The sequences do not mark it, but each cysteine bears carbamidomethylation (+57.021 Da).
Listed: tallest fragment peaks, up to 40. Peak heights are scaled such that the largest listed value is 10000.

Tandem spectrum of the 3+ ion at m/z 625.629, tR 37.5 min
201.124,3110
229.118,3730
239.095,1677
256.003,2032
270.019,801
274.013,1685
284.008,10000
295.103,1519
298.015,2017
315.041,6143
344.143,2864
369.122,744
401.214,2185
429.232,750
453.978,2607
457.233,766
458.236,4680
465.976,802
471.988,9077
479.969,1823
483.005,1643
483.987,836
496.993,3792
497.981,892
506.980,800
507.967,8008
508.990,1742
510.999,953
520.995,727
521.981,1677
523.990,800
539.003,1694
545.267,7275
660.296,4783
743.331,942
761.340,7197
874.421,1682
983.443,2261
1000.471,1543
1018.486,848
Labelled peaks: 545.267 (y5) | 761.340 (y7) | 660.296 (y6) | 458.236 (y4) | 229.118 (b2) | 201.124 (a2) | 344.143 (b3) | 983.443 (b11-H2O) | 401.214 (y3) | 874.421 (y8) | 1000.471 (y10-H2O) | 743.331 (y7-H2O) | 1018.486 (y10) | 457.233 (b4) | 429.232 (a4)
Potential peptides:
1) VQ[Deamidated]DLSAGGQGSLTDSGPER, almost certain, 99%
Molecular formula: C75H123N23O33; Backbone bonds with an ion: 10 of 18; From protein: Alpha-taxilin (TXLNA, P40222); Residues: 485-503; Precursor neutral mass: 1873.865 Da; Residues the ladder does not order: V1-Q2, S5-Q9, G10-S11, P17-R19

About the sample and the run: Sample from Homo sapiens. Protease used: trypsin. Which fragmentation method? HCD.